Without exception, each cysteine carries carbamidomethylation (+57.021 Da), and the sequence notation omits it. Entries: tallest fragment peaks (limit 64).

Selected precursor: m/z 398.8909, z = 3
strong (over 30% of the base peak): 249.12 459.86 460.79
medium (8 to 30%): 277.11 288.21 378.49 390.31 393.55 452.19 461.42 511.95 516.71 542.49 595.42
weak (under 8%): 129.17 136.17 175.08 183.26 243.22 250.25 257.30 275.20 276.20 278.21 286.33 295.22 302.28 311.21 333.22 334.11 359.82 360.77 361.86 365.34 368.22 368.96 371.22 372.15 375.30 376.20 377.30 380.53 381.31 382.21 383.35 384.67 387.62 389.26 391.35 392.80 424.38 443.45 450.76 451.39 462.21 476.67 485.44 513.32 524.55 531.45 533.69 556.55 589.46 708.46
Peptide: unassigned
Measured neutral mass: 1193.651 Da

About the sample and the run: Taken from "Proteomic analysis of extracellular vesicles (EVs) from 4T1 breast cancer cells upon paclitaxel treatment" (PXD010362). Biological source: Mus musculus. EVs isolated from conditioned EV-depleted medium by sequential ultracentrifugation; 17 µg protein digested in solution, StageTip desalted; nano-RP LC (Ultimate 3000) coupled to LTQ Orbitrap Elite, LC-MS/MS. Recorded for this sample: strain: 4T1; material: extracellular vesicles; treatment: paclitaxel; time: 72 h; medium: EV-depleted medium with 5% FBS. These spectra were measured on LTQ Orbitrap Elite. Low-resolution MS/MS; allow 0.5 m/z on fragment masses.